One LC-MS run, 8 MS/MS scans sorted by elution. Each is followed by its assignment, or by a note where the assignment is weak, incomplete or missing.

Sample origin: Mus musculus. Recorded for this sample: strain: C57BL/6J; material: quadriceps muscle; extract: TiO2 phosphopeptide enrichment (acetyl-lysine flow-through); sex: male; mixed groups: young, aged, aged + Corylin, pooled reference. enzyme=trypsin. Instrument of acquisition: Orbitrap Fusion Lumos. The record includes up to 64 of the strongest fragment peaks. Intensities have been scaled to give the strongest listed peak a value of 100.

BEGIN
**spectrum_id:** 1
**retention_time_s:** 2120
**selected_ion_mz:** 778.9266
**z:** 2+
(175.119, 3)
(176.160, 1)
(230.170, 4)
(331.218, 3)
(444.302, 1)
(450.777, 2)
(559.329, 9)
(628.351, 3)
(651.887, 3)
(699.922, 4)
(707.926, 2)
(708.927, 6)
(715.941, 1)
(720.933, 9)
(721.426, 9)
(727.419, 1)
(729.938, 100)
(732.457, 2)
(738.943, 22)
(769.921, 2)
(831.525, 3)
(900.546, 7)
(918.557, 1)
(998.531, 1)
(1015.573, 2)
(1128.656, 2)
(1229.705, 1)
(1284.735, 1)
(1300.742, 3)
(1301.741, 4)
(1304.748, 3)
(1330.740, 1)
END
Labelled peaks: 175.119 -> y1 +R, 732.457 -> y4 +AK[+229.1629]E, 831.525 -> y5 +V, 998.531 -> y6 +S[+79.9663], 331.218 -> b1 +[+229.1629]-T, 444.302 -> b2 +L, 559.329 -> b3 +D, 900.546 -> y6-98, 450.777 -> y6-98^2, 1015.573 -> y7-98, 1128.656 -> y8-98, 628.351 -> b4-98, 727.419 -> b5-98, 729.938 -> precursor-98^2, 769.921 -> precursor-18^2, 230.170 -> cleaved tag
Possible peptides:
  [+229.1629]-TLDS[+79.9663]VAK[+229.1629]ER - 99%
Modifications: a TMT 6/10/11-plex tag on the N-terminus, phosphorylation on S4 and a TMT 6/10/11-plex tag on K7 | Calculated monoisotopic mass: 1555.8377 Da | Backbone bonds with an ion: 6 of 8 | Observed mass: 1555.839 Da

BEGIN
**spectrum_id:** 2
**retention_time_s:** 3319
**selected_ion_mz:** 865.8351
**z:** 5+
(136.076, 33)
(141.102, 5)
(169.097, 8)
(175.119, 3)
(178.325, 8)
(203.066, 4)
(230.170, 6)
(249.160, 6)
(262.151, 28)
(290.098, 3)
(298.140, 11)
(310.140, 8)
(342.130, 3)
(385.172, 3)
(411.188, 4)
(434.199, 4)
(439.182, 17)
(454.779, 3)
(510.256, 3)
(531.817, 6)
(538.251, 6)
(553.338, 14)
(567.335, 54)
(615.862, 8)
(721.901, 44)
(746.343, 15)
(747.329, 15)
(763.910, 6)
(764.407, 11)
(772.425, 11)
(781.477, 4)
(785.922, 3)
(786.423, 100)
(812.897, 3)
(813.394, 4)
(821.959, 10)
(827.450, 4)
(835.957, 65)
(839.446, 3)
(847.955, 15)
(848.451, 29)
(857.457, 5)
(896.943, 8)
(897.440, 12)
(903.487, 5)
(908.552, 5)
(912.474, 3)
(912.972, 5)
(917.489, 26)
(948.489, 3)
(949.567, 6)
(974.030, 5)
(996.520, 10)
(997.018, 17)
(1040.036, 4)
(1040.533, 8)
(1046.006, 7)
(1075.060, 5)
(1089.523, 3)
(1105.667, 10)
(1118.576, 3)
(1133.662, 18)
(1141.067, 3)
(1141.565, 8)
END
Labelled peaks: 175.119 -> y1 +R, 262.151 -> y2 +S, 434.199 -> y4 +GD, 746.343 -> y7 +PSQ, 812.897 -> y13^2, 896.943 -> y15^2 +PA, 908.552 -> b7, 454.779 -> b7^2, 531.817 -> b9^2 +PG, 1133.662 -> b10 +A, 567.335 -> b10^2, 615.862 -> b11^2 +P, 721.901 -> b13^2 +PD, 786.423 -> b14^2 +E, 835.957 -> b15^2 +V, 917.489 -> b16^2 +Y, 974.030 -> b17^2 +L, 1075.060 -> b19^2 +SD, 1118.576 -> b20^2 +S, 763.910 -> y13-98^2, 847.955 -> y15-98^2, 912.474 -> y16-98^2, 996.520 -> y18-98^2, 1040.036 -> y19-98^2, 1141.067 -> y21-98^2, 827.450 -> b15-17^2, 1105.667 -> a10, 141.102 -> int PA-28, 169.097 -> int PA, 203.066 -> int SD, 290.098 -> int SDS, 298.140 -> int PAE, 310.140 -> int PPD, 342.130 -> int PDE, 385.172 -> int SPAE, 439.182 -> int PPDE, 538.251 -> int PPDEV, 136.076 -> immonium Y, 230.170 -> cleaved tag, 764.407 -> y13-98^2 isotope, 813.394 -> y13^2 isotope, 848.451 -> y15-98^2 isotope, 897.440 -> y15^2 isotope, 912.972 -> y16-98^2 isotope, 997.018 -> y18-98^2 isotope, 1040.533 -> y19-98^2 isotope, 1141.565 -> y21-98^2 isotope
Possible peptides:
  [+229.1629]-GPARPSLPGAPPDEVYLSDSPAEPAPVK[+229.1629]TGS[+79.9663]PSQGDSR - 80%
  [+229.1629]-GPARPSLPGAPPDEVYLSDSPAEPAPVK[+229.1629]T[+79.9663]GSPSQGDSR - 10%
The fragments leave the site open.
Observed mass: 4324.139 Da

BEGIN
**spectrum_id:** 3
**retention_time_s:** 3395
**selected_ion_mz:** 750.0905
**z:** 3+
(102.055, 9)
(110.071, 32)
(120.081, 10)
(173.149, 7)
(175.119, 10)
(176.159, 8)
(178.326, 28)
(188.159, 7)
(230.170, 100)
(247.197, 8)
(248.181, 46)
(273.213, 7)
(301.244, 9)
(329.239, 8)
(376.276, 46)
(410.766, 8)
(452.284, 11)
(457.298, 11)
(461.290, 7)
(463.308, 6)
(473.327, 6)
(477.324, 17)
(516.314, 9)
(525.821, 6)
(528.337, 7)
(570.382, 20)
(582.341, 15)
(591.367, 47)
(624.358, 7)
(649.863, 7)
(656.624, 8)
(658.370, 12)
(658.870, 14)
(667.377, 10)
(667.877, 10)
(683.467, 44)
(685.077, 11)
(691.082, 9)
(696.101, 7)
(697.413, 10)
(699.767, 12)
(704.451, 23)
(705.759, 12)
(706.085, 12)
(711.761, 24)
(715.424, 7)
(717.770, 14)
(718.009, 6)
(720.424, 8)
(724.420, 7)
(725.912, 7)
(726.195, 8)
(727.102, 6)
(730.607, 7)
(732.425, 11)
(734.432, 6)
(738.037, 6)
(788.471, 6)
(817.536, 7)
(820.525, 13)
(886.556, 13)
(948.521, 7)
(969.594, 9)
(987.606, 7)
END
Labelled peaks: 376.276 -> y1 +K[+229.1629], 477.324 -> y2 +T, 591.367 -> y3 +N, 704.451 -> y4 +I, 817.536 -> y5 +L, 329.239 -> b1 +[+229.1629]-V, 457.298 -> b2 +Q, 570.382 -> b3 +L, 683.467 -> b4 +L, 820.525 -> b5 +H, 410.766 -> b5^2, 461.290 -> b6^2 +T, 582.341 -> b8^2 +QN, 886.556 -> y6-98, 987.606 -> y7-98, 452.284 -> b6-18^2, 516.314 -> b7-18^2, 667.377 -> b10-98^2, 301.244 -> a1, 110.071 -> immonium H, 230.170 -> cleaved tag, 667.877 -> b10-98^2 isotope
Possible peptides:
  [+229.1629]-VQLLHTQNTS[+79.9663]LINTK[+229.1629] - 90%
  [+229.1629]-VQLLHTQNT[+79.9663]SLINTK[+229.1629] - 5%
The fragments leave the site open.
Modifications: a TMT 6/10/11-plex tag on the N-terminus, phosphorylation on S10 and a TMT 6/10/11-plex tag on K15 | Calculated monoisotopic mass: 2247.2394 Da | Backbone bonds with an ion: 12 of 14 | Observed mass: 2247.250 Da

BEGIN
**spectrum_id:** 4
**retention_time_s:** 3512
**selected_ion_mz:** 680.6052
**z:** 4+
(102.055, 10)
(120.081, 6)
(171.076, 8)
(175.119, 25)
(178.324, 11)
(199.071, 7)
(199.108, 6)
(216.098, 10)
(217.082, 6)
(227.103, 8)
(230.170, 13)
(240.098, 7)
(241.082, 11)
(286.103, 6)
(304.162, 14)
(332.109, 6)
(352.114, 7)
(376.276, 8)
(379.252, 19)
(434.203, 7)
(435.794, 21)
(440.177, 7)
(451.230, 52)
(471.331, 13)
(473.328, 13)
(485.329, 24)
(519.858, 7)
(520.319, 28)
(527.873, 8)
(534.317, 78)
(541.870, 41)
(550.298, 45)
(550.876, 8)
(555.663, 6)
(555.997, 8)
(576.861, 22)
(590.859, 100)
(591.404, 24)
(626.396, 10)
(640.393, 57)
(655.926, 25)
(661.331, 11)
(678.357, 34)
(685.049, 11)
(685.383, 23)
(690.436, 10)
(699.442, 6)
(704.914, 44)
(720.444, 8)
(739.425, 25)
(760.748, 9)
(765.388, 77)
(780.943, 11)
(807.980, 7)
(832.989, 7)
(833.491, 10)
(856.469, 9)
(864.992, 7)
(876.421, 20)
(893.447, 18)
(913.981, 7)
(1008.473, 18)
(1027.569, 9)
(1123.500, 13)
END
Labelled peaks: 175.119 -> y1 +R, 304.162 -> y2 +E, 451.230 -> y3 +F, 550.298 -> y4 +V, 678.357 -> y5 +Q, 765.388 -> y6 +S, 893.447 -> y7 +Q, 1008.473 -> y8 +D, 1123.500 -> y9 +D, 876.421 -> y15^2, 534.317 -> b5^2, 590.859 -> b6^2 +I, 640.393 -> b7^2 +V, 704.914 -> b8^2 +E, 856.469 -> b11^2 +STD, 913.981 -> b12^2 +D, 434.203 -> y3-17, 661.331 -> y5-17, 379.252 -> b3-98^2, 435.794 -> b4-98^2, 485.329 -> b5-98^2, 541.870 -> b6-98^2, 591.404 -> b7-98^2, 655.926 -> b8-98^2, 699.442 -> b9-98^2, 739.425 -> b9-18^2, 864.992 -> b12-98^2, 199.071 -> int ES-18, 216.098 -> int QS, 217.082 -> int ES, 332.109 -> int TDD, 102.055 -> immonium E, 120.081 -> immonium F, 230.170 -> cleaved tag
Possible peptides:
  [+229.1629]-K[+229.1629]TS[+79.9663]LVIVESTDDQSQVFER - 70%
  [+229.1629]-K[+229.1629]T[+79.9663]SLVIVESTDDQSQVFER - 30%
The fragments leave the site open.
Observed mass: 2718.392 Da

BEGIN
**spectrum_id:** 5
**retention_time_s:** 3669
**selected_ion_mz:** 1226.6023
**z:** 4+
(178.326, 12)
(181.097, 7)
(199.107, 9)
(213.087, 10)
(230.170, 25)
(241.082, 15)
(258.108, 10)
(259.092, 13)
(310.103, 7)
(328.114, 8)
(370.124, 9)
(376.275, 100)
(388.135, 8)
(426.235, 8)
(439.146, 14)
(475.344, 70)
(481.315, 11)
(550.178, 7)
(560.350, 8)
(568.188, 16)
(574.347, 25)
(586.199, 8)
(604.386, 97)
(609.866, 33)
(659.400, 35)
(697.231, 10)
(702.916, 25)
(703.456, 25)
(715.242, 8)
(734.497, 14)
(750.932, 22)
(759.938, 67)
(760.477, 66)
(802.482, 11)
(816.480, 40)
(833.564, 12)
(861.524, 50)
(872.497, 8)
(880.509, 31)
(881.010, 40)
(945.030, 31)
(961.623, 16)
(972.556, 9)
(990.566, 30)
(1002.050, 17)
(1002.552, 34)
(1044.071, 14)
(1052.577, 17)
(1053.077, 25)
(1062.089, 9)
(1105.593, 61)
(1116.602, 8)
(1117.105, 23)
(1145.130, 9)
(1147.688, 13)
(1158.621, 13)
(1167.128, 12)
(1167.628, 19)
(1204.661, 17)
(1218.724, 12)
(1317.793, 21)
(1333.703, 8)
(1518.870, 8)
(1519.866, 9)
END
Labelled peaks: 376.275 -> y1 +K[+229.1629], 475.344 -> y2 +V, 604.386 -> y3 +E, 703.456 -> y4 +V, 760.477 -> y5 +G, 861.524 -> y6 +T, 990.566 -> y7 +E, 1105.593 -> y8 +D, 1204.661 -> y9 +V, 1333.703 -> y10 +E, 734.497 -> b2 +[+229.1629]-FK[+229.1629], 833.564 -> b3 +V, 961.623 -> b4 +Q, 481.315 -> b4^2, 1147.688 -> b6 +GE, 574.347 -> b6^2, 1218.724 -> b7 +A, 609.866 -> b7^2, 1317.793 -> b8 +V, 659.400 -> b8^2, 702.916 -> b9^2 +S, 1518.870 -> b10 +N, 759.938 -> b10^2, 816.480 -> b11^2 +I, 880.509 -> b12^2 +Q, 945.030 -> b13^2 +E, 1002.050 -> b14^2 +N, 1052.577 -> b15^2 +T, 1116.602 -> b16^2 +Q, 1167.128 -> b17^2 +T, 972.556 -> y7-18, 750.932 -> b10-18^2, 1044.071 -> b15-17^2, 1158.621 -> b17-17^2, 181.097 -> int TP-18, 199.107 -> int TP, 241.082 -> int EE-18, 258.108 -> int QE, 259.092 -> int EE, 370.124 -> int EEE-18, 388.135 -> int EEE, 426.235 -> int PTVQ, 230.170 -> cleaved tag, 881.010 -> b12^2 isotope, 1002.552 -> b14^2 isotope, 1053.077 -> b15^2 isotope, 1167.628 -> b17^2 isotope, 1519.866 -> b10 isotope
Possible peptides:
  [+229.1629]-FK[+229.1629]VQGEAVSNIQENTQTPTVQEES[+79.9663]EEEEVDETGVEVK[+229.1629] - 50%
  [+229.1629]-FK[+229.1629]VQGEAVSNIQENTQTPT[+79.9663]VQEESEEEEVDETGVEVK[+229.1629] - 30%
  [+229.1629]-FK[+229.1629]VQGEAVSNIQENTQT[+79.9663]PTVQEESEEEEVDETGVEVK[+229.1629] - 15%
The fragments leave the site open.
Observed mass: 4902.380 Da

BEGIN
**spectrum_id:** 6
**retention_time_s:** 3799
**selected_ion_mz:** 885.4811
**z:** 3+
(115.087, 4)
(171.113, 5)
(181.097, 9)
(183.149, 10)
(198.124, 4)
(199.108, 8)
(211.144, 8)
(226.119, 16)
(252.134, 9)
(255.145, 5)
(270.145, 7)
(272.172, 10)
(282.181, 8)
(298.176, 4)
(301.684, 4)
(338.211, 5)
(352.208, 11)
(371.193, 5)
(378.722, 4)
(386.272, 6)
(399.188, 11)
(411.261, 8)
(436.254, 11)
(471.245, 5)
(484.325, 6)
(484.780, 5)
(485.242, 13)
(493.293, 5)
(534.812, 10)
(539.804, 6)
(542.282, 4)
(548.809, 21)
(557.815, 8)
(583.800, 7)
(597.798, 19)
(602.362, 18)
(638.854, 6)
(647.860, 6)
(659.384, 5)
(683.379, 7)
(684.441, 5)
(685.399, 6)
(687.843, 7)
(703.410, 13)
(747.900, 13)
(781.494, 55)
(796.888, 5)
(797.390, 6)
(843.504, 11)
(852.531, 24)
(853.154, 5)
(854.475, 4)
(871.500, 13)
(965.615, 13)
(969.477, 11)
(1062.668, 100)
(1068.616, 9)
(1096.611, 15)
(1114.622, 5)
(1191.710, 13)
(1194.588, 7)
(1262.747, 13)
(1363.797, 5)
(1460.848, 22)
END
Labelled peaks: 272.172 -> y2 +PR, 484.325 -> y4 +LV, 684.441 -> y6 +TV, 781.494 -> y7 +P, 852.531 -> y8 +A, 965.615 -> y9 +L, 1062.668 -> y10 +P, 1191.710 -> y11 +E, 1262.747 -> y12 +A, 1363.797 -> y13 +T, 1460.848 -> y14 +P, 386.272 -> b1 +[+229.1629]-R, 969.477 -> b6, 485.242 -> b6^2, 1194.588 -> b8 +PQ, 597.798 -> b8^2, 796.888 -> b12^2, 255.145 -> y2-17, 602.362 -> b3-98, 301.684 -> b3-98^2, 703.410 -> b4-98, 352.208 -> b4-98^2, 871.500 -> b6-98, 436.254 -> b6-98^2, 484.780 -> b7-98^2, 1096.611 -> b8-98, 548.809 -> b8-98^2, 647.860 -> b10-98^2, 687.843 -> b10-18^2, 683.379 -> b11-98^2, 747.900 -> b12-98^2, 171.113 -> int TP-28, 181.097 -> int TP-18, 183.149 -> int PL-28, 198.124 -> int PQ-28, 199.108 -> int TP, 211.144 -> int PL, 226.119 -> int PQ, 252.134 -> int TPA-18, 270.145 -> int TPA, 282.181 -> int PLA, 298.176 -> int PTV, 399.188 -> int PTAE, 411.261 -> int PTVL, 797.390 -> b12^2 isotope
Possible peptides:
  [+229.1629]-RFS[+79.9663]TPAPQPTAEPLAPTVLVPR - 85%
  [+229.1629]-RFST[+79.9663]PAPQPTAEPLAPTVLVPR - 10%
The fragments leave the site open.
Modifications: a TMT 6/10/11-plex tag on the N-terminus and phosphorylation on S3 | Calculated monoisotopic mass: 2653.4196 Da | Backbone bonds with an ion: 13 of 21 | Observed mass: 2653.421 Da

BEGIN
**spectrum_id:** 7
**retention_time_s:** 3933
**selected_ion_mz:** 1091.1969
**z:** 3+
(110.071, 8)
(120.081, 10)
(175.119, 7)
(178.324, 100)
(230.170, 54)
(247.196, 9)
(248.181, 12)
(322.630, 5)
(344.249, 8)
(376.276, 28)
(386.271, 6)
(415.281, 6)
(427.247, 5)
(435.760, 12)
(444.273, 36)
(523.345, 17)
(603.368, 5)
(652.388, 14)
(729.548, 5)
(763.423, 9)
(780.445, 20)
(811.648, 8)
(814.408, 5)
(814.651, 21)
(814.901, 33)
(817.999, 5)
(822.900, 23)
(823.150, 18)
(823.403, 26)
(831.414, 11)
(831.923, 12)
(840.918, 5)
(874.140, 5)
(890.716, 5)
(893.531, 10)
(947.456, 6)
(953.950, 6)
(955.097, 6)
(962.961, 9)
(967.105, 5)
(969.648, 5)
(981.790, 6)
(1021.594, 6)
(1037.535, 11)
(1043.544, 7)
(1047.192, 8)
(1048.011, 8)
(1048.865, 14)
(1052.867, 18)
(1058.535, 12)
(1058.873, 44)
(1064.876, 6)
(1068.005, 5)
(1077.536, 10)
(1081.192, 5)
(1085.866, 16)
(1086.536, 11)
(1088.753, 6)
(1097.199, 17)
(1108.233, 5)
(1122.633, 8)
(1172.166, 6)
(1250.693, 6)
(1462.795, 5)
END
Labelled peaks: 376.276 -> y1 +K[+229.1629], 523.345 -> y2 +F, 652.388 -> y3 +E, 780.445 -> y4 +Q, 893.531 -> y5 +I, 1021.594 -> y6 +Q, 1122.633 -> y7 +T, 1250.693 -> y8 +Q, 386.271 -> b1 +[+229.1629]-R, 435.760 -> b6^2, 953.950 -> b15^2, 763.423 -> y4-17, 427.247 -> b6-17^2, 831.414 -> b14-98^2, 1058.535 -> precursor-98^3, 120.081 -> immonium F, 230.170 -> cleaved tag, 831.923 -> b14-98^2 isotope
Possible peptides:
  [+229.1629]-RRAGAEGSSNVFS[+79.9663]MFDQTQIQEFK[+229.1629] - 65%
  [+229.1629]-RRAGAEGSS[+79.9663]NVFSMFDQTQIQEFK[+229.1629] - 15%
  [+229.1629]-RRAGAEGS[+79.9663]SNVFSMFDQTQIQEFK[+229.1629] - 10%
The fragments leave the site open.
Observed mass: 3270.569 Da

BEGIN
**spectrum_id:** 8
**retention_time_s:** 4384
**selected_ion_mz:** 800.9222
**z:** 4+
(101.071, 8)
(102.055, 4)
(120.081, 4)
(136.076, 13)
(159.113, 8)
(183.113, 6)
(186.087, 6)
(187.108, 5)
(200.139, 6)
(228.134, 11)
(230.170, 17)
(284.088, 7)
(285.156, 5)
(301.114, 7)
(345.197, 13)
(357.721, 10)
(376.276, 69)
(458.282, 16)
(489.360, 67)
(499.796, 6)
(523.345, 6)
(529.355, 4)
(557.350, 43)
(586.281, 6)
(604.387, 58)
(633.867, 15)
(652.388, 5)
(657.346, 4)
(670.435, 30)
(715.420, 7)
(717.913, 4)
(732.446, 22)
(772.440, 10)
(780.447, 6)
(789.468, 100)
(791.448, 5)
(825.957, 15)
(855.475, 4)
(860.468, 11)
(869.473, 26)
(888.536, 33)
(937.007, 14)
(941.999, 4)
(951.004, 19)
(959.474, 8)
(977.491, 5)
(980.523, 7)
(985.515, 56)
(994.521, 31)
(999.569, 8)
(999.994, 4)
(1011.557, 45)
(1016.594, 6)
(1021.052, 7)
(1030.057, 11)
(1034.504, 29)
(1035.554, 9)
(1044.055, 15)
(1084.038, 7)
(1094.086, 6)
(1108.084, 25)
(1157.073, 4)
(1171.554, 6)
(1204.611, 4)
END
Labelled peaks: 376.276 -> y1 +K[+229.1629], 489.360 -> y2 +L, 604.387 -> y3 +D, 732.446 -> y4 +Q, 789.468 -> y5 +G, 888.536 -> y6 +V, 1016.594 -> y7 +Q, 345.197 -> b1 +[+229.1629]-D, 458.282 -> b2 +L, 557.350 -> b3 +V, 670.435 -> b4 +I, 1011.557 -> b7 +EPD, 633.867 -> b9^2 +VR, 717.913 -> b11^2 +PA, 791.448 -> b12^2 +F, 999.994 -> b15^2 +S[+79.9663]SY, 1157.073 -> b18^2 +SVQ, 715.420 -> y4-17, 357.721 -> y4-18^2, 772.440 -> y5-17, 999.569 -> y7-17, 499.796 -> y7-18^2, 825.957 -> b13-98^2, 869.473 -> b14-98^2, 951.004 -> b15-98^2, 994.521 -> b16-98^2, 1034.504 -> b16-18^2, 1044.055 -> b17-98^2, 1084.038 -> b17-18^2, 1108.084 -> b18-98^2, 529.355 -> a3, 159.113 -> int SV-28, 186.087 -> int GQ, 187.108 -> int SV, 200.139 -> int VQ-28, 228.134 -> int VQ, 285.156 -> int QVG, 301.114 -> int GQD, 101.071 -> immonium Q, 102.055 -> immonium E, 120.081 -> immonium F, 136.076 -> immonium Y, 230.170 -> cleaved tag
Possible peptides:
  [+229.1629]-DLVIEPDVRPAFS[+79.9663]SYSVQVGQDLK[+229.1629] - 90%
  [+229.1629]-DLVIEPDVRPAFSS[+79.9663]YSVQVGQDLK[+229.1629] - 10%
The fragments leave the site open.
Modifications: a TMT 6/10/11-plex tag on the N-terminus, phosphorylation on S13 and a TMT 6/10/11-plex tag on K24 | Calculated monoisotopic mass: 3199.6572 Da | Backbone bonds with an ion: 16 of 23 | Observed mass: 3199.660 Da